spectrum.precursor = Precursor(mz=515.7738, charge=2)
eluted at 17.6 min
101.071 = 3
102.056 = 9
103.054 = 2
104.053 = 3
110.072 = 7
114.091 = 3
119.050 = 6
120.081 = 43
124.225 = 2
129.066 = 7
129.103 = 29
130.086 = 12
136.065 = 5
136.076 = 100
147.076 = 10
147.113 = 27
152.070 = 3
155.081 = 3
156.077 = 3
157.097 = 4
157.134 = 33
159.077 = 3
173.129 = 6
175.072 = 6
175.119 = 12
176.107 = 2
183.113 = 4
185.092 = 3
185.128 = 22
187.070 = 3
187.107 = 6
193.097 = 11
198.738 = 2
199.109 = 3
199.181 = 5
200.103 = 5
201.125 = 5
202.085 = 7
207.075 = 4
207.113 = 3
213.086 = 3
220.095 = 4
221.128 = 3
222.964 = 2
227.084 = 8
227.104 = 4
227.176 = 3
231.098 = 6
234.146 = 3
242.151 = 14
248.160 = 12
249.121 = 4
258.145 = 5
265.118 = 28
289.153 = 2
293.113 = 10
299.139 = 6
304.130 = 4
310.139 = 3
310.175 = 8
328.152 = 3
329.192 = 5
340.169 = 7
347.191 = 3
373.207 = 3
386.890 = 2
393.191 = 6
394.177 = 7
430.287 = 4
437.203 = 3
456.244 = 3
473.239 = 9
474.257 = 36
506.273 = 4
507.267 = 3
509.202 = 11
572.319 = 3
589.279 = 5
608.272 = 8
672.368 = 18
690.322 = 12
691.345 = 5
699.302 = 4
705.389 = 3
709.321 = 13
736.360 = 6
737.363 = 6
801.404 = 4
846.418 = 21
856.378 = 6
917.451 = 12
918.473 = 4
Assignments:
ion	m/z
y1	147.113
y2	248.160
y4	474.257
y5	589.279
y6	690.322
y8	846.418
y9	917.451
b2	185.128
b3	242.151
y1-18	129.103
y1-17	130.086
y4-18	456.244
a2	157.134
precursor-17(2+)	507.267
internal-GVT	258.145
internal-PET-18	310.139
internal-PET	328.152
imm. E	102.056
Hits:
* LAGVTDPETK	very high
Modified residues: none
Calculated monoisotopic mass: 1029.5342 Da
Precursor mass error: -1.2 ppm
Cleavages seen: 8 of 9
Observed mass: 1029.533 Da

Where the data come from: Proteins were cut into peptides with trypsin. Instrument used: Q Exactive HF. Fragmentation used: HCD.